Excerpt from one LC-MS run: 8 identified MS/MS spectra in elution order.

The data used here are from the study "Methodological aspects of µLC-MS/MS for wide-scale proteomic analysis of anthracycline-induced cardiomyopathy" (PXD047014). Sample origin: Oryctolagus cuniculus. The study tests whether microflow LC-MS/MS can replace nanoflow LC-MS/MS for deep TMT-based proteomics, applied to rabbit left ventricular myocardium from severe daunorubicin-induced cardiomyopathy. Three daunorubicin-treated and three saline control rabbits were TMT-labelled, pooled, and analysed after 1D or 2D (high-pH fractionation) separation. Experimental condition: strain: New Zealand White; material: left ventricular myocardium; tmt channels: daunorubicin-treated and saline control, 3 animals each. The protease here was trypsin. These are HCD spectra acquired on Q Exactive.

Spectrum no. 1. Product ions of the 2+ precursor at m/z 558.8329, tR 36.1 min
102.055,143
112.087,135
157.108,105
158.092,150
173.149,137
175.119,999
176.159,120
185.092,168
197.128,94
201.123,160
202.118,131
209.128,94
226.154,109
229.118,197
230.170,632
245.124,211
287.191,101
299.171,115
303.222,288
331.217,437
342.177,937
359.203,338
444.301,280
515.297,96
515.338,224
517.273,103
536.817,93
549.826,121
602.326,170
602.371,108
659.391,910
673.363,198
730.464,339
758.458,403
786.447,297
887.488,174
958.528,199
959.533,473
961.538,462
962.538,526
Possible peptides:
#1 (+229.16)-TLASGVPSR - confident, 99%
Modifications: a TMT 6/10/11-plex tag on the N-terminus; Chemical formula: C45[13C]4H86N13[15N]O15; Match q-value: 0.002; Stretches of unproven order: P7-S8
Labelled peaks:
  112.087 Imm-R-NH3
  157.108 y1-H2O
  158.092 y1-NH3
  175.119 y1
  185.092 internal PS
  197.128 internal VP
  230.170 whole tag
  245.124 y2-NH3
  303.222 a1
  331.217 b1
  342.177 y3-NH3
  359.203 y3
  444.301 b2
  515.297 y5
  515.338 b3
  549.826 parent-H2O++
  602.326 y6
  602.371 b4
  659.391 b5
  673.363 y7
  730.464 a6
  758.458 b6
  786.447 y8

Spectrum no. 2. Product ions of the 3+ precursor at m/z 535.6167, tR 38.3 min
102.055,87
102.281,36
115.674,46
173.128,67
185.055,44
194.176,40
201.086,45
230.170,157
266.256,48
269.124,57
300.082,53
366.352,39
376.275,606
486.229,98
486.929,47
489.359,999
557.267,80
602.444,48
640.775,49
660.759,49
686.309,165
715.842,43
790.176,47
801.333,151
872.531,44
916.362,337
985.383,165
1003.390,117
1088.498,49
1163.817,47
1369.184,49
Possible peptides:
#1 ERAEAEDDSILK(+229.16) - confident, 99%
Modifications: a TMT 6/10/11-plex tag on K12; Chemical formula: C64[13C]4H114N17[15N]O26; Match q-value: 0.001; Stretches of unproven order: E1-E4
Labelled peaks:
  102.055 a1
  201.086 internal AE
  230.170 whole tag
  269.124 b2-NH3
  376.275 y1
  486.229 b4
  489.359 y2
  557.267 b5
  602.444 y3
  686.309 b6
  801.333 b7
  916.362 b8
  985.383 b9-H2O
  1003.390 b9

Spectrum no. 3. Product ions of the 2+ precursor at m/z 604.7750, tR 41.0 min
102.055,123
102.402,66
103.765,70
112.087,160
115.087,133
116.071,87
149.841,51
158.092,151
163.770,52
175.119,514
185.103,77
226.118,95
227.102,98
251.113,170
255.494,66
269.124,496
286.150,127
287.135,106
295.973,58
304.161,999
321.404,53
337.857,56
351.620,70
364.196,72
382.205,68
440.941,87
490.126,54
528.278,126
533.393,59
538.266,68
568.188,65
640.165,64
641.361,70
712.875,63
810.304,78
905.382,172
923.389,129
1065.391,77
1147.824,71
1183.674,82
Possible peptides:
#1 ERLELC(+45.99)DER - confident, 99%
Modifications: methylthio (MMTS) blocking on C6; Chemical formula: C47H81N15O18S2; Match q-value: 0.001; Stretches of unproven order: E1-R2, C6-D7
Labelled peaks:
  102.055 a1
  112.087 Imm-R-NH3
  158.092 y1-NH3
  175.119 y1
  269.124 b2-NH3
  286.150 b2
  287.135 y2-NH3
  304.161 y2
  382.205 b3-NH3
  528.278 b4
  568.188 y4
  641.361 b5
  810.304 y6
  905.382 b7
  923.389 y7

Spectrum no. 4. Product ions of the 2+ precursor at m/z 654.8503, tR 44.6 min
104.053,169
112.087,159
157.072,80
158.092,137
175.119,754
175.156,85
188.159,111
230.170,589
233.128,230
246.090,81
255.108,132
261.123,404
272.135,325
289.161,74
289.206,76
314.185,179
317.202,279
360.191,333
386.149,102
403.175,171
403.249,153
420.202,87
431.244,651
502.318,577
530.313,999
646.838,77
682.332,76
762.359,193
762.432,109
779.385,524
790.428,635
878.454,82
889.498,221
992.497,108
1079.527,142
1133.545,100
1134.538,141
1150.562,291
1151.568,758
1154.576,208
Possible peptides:
#1 (+229.16)-SNVPYVMNR - confident, 99%
Modifications: a TMT 6/10/11-plex tag on the N-terminus; Chemical formula: C54[13C]4H94N15[15N]O16S; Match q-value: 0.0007; Stretches of unproven order: none
Labelled peaks:
  104.053 Imm-M
  112.087 Imm-R-NH3
  158.092 y1-NH3
  175.119 y1
  230.170 whole tag
  233.128 internal PY-CO
  246.090 internal MN
  261.123 internal PY
  272.135 y2-NH3
  289.161 y2
  289.206 a1
  317.202 b1
  360.191 internal VPY
  403.175 y3-NH3
  403.249 a2
  420.202 y3
  431.244 b2
  502.318 a3
  530.313 b3
  682.332 y5
  762.359 y6-NH3
  762.432 a5
  779.385 y6
  790.428 b5
  878.454 y7
  889.498 b6
  992.497 y8

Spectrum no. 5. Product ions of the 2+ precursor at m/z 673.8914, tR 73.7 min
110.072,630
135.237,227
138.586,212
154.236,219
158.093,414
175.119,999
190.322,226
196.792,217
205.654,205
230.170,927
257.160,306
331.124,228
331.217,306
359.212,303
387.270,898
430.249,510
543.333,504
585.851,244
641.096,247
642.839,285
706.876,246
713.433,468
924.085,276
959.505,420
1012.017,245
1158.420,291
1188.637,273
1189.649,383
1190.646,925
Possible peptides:
#1 (+229.16)-EALLGMDLVR via the M+1 peak - confident, 99%
Modifications: a TMT 6/10/11-plex tag on the N-terminus; Chemical formula: C56[13C]4H105N14[15N]O17S; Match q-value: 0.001; Stretches of unproven order: L4-G5, M6-D7, L8-V9
Labelled peaks:
  158.093 y1-NH3
  175.119 y1
  230.170 whole tag
  257.160 y2-NH3
  331.217 a1
  359.212 b1
  387.270 y3
  430.249 b2
  543.333 b3
  713.433 b5
  959.505 b7

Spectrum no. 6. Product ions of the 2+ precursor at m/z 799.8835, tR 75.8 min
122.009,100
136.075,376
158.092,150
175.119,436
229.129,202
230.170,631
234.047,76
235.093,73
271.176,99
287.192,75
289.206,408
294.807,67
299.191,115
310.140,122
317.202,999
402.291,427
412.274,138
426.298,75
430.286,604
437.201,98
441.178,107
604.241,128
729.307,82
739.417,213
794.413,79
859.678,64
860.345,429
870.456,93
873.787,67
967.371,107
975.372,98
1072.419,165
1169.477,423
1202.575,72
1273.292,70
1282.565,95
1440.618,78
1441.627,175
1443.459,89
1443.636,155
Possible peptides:
#1 (+229.16)-SLPPDMYEC(+45.99)LR - confident, 99%
Modifications: a TMT 6/10/11-plex tag on the N-terminus and methylthio (MMTS) blocking on C9; Chemical formula: C66[13C]4H112N15[15N]O20S3; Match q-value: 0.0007; Stretches of unproven order: Y7-E8, C9-L10
Labelled peaks:
  136.075 Imm-Y
  158.092 y1-NH3
  175.119 y1
  230.170 whole tag
  271.176 y2-NH3
  289.206 a1
  310.140 internal PPD
  317.202 b1
  402.291 a2
  412.274 b2-H2O
  430.286 b2
  437.201 y3
  441.178 internal PPDM
  604.241 internal PPDMY
  729.307 y5
  739.417 b5
  860.345 y6
  870.456 b6
  975.372 y7
  1072.419 y8
  1169.477 y9
  1282.565 y10

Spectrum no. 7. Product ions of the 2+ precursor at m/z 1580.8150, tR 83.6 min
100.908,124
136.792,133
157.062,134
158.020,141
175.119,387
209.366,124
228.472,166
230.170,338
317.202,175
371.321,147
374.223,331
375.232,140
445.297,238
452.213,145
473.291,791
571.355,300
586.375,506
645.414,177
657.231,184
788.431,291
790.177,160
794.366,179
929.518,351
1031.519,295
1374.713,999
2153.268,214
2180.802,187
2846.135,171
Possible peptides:
#1 (+229.16)-SGVISDNELQQALSN(+0.98)GTWTPFNPVTVR - probable, 90%
Modifications: a TMT 6/10/11-plex tag on the N-terminus and deamidation on N15; Chemical formula: C136[13C]4H219N36[15N]O46; Stretches of unproven order: S5-D6, N7-E8, L9-N15, G16-T19, P20-N22, P23-V24, T25-V26
Labelled peaks:
  175.119 y1
  230.170 whole tag
  317.202 b1
  374.223 b2
  375.232 y3
  445.297 a3
  473.291 b3
  571.355 y5
  586.375 b4
  788.431 b6
  929.518 y8
  1031.519 b8
  1374.713 y12

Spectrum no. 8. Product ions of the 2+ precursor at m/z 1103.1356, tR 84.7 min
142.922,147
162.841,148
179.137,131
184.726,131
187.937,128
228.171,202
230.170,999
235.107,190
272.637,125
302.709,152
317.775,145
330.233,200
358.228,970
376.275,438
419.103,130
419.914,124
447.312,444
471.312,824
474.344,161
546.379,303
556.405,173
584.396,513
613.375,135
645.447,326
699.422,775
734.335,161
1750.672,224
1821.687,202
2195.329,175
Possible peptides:
#1 (+229.16)-QLIN(+0.98)FTQELQDVVAK(+229.16) - probable, 90%
Modifications: a TMT 6/10/11-plex tag on the N-terminus, deamidation on N4 and a TMT 6/10/11-plex tag on K15; Chemical formula: C94[13C]8H167N21[15N]2O30; Stretches of unproven order: F5-D11
Labelled peaks:
  230.170 whole tag
  330.233 a1
  358.228 b1
  376.275 y1
  447.312 y2
  471.312 b2
  546.379 y3
  556.405 a3
  584.396 b3
  645.447 y4
  699.422 b4